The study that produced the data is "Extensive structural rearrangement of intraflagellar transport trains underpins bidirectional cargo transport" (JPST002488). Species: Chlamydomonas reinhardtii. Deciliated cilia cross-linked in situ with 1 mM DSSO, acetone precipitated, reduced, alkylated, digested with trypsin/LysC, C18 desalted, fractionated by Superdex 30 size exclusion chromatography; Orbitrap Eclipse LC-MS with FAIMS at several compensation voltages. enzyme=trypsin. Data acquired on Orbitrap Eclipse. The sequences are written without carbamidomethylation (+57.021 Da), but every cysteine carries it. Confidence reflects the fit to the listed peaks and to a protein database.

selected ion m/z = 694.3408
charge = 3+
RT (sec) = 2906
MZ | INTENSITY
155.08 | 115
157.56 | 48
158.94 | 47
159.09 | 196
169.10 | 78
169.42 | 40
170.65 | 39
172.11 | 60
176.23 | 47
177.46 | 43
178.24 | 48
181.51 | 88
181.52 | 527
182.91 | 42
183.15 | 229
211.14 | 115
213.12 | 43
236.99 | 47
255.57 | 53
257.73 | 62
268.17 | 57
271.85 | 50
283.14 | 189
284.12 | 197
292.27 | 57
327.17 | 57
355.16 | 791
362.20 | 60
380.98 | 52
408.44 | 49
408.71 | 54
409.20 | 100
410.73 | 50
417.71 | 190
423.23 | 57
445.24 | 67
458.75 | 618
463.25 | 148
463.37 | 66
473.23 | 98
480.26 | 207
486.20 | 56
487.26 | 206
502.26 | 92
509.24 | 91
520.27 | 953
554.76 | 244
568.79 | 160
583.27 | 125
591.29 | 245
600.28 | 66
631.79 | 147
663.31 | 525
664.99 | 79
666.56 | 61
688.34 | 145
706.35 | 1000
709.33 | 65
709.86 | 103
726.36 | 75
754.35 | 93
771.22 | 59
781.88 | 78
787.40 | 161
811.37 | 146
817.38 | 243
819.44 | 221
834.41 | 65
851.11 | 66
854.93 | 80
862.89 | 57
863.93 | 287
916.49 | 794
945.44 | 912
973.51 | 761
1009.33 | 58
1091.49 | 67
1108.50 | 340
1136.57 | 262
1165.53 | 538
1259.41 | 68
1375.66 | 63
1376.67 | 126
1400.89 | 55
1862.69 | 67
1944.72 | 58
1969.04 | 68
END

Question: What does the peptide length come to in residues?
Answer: 21 amino acid residues.

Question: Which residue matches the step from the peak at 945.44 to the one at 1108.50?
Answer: The gap amounts to 163.06; the matching residue is tyrosine (Y) at residue mass 163.06.

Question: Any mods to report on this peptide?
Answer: None.

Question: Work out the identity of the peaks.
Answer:
| m/z | ion |
|---|---|
| 362.20 | y3 |
| 463.25 | y4 |
| 520.27 | y5 |
| 706.35 | y6 |
| 819.44 | y7 |
| 916.49 | y8 |
| 458.75 | y8(2+) |
| 973.51 | y9 |
| 487.26 | y9(2+) |
| 1136.57 | y10 |
| 568.79 | y10(2+) |
| 709.86 | y13(2+) |
| 863.93 | y17(2+) |
| 169.10 | b2 |
| 355.16 | b4 |
| 509.24 | b6 |
| 663.31 | b8 |
| 817.38 | b10 |
| 945.44 | b11 |
| 1108.50 | b12 |
| 1165.53 | b13 |
| 1375.66 | b15 |
| 445.24 | y4-H2O |
| 502.26 | y5-H2O |
| 854.93 | y17-H2O(2+) |
| 1091.49 | b12-NH3 |
| 327.17 | a4 |
| 688.34 | precursor-H2O(3+) |
| 155.08 | int. PG |
| 183.15 | int. PL-CO |
| 211.14 | int. PL |
| 268.17 | int. GPL |
| 283.14 | int. PGQ |
| 284.12 | int. PAD |
| 600.28 | int. PGPGQY |
| 159.09 | imm(W) |

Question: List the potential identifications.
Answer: APADPGPGPGQYGPLWGTNTK
Match probability: 90%
Other candidates: PAADPGPGPGQYGPLWGTNTK, 5%
The peaks leave doubt about the order of one residue pair.

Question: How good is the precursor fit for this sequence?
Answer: Compared with the calculated m/z (694.3411), the error amounts to -0.4 ppm.

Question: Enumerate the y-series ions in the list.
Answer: y3, y4, y5, y6, y7, y8, y9, y10, y13 and y17.

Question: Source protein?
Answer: Uncharacterized protein (CHLRE_12g508100v5, A8IK96), residues 32 to 52.